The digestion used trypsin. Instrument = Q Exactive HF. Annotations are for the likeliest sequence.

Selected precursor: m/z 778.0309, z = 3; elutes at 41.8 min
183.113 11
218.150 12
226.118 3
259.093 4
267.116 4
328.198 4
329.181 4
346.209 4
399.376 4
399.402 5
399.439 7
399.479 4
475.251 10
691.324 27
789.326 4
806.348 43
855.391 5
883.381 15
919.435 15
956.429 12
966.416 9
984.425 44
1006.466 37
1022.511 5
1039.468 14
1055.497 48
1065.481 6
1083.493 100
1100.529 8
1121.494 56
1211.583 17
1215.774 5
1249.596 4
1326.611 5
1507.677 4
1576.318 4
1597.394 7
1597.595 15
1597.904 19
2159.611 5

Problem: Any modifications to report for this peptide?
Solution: Yes. On the peptide: cyclisation to pyroglutamate on the N-terminus.

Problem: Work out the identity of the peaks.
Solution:
1083.493	b9
1121.494	y10
1055.497	a9
984.425	b8
806.348	y7
1006.466	y9
691.324	y6
1211.583	b10
919.435	y8
883.381	b7
218.150	y2
956.429	a8
183.113	a2
475.251	y4
966.416	b8-H2O
1065.481	b9-H2O
1326.611	b11
328.198	y3-H2O
329.181	y3-NH3
1249.596	y11
346.209	y3
789.326	y7-NH3
259.093	EE internal

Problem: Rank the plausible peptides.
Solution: [Gln->pyro-Glu]-QVEEERETVKDSLDSEEQAK (0.99)